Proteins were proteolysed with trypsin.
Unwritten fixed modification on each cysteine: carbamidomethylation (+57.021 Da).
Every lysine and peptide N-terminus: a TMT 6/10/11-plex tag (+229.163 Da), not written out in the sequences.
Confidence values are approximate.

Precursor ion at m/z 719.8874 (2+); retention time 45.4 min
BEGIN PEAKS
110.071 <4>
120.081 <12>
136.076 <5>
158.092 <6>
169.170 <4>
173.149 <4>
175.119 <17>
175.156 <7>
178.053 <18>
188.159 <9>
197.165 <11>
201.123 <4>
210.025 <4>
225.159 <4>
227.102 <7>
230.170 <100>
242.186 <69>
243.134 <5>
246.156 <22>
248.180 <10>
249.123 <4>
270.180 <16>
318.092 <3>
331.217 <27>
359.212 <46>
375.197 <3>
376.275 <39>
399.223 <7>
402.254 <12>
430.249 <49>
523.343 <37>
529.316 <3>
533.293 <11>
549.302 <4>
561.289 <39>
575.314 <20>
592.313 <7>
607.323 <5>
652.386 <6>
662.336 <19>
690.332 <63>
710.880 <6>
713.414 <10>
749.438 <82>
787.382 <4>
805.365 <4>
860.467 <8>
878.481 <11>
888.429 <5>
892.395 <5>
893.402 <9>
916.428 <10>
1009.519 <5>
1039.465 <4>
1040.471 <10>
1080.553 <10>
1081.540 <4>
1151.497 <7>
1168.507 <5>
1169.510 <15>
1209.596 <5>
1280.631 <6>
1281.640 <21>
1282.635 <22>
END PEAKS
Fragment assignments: y1 +K 376.28; y2 +F 523.34; y3 +E 652.39; y4 +P 749.44; y5 +E 878.48; y6 +M 1009.52; y7 +A 1080.55; b1 +E 359.21; b2 +A 430.25; b3 +M 561.29; b4 +E 690.33; b5 +P 787.38; b6 +E 916.43; y5-H2O 860.47; a1 331.22; a2 402.25; a3 533.29; a4 662.34; a6 888.43; precursor-H2O^2 710.88; int EP 227.10; immonium F 120.08; whole tag 230.17
Leading candidate: EAMEPEFK
Confidence: secure
Modifications: only the fixed ones; Monoisotopic mass: 1437.7579 Da; Error: +1.6 ppm; Intensity explained: 60%; Bond coverage: 7 of 7; Measured neutral mass: 1437.760 Da; Order not fixed by the main ion series: none